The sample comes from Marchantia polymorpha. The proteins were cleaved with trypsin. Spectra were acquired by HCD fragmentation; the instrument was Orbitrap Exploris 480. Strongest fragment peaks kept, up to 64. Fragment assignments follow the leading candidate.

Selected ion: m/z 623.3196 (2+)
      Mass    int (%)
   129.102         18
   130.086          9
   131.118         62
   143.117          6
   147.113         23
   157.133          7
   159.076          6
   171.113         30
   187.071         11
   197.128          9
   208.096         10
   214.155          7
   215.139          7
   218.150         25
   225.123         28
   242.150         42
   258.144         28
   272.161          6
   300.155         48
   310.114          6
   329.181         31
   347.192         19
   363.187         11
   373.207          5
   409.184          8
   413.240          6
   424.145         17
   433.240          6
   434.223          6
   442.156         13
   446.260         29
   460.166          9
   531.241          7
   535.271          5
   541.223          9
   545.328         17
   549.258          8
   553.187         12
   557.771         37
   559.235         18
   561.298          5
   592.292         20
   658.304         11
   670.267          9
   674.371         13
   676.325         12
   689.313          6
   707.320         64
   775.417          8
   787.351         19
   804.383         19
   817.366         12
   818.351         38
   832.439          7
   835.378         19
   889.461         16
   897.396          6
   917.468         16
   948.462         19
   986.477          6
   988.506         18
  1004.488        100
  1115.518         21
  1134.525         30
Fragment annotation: 147.113 = y1 +K; 433.240 = y5; 561.298 = y6 +Q; 676.325 = y7 +D; 804.383 = y8 +Q; 917.468 = y9 +I; 988.506 = y10 +A; 258.144 = b3 +SGI; 329.181 = b4 +A; 129.102 = y1-H2O; 130.086 = y1-NH3; 787.351 = y8-NH3
Proposed sequence: SGIAIQDQGAASK
Assignment confidence: probable, 90%
Chemical formula: C51H88N16O20; Calculated monoisotopic mass: 1244.6361 Da; Mass error: -9.2 ppm; Share of listed intensity explained: 18%; Bond coverage: 7 of 12; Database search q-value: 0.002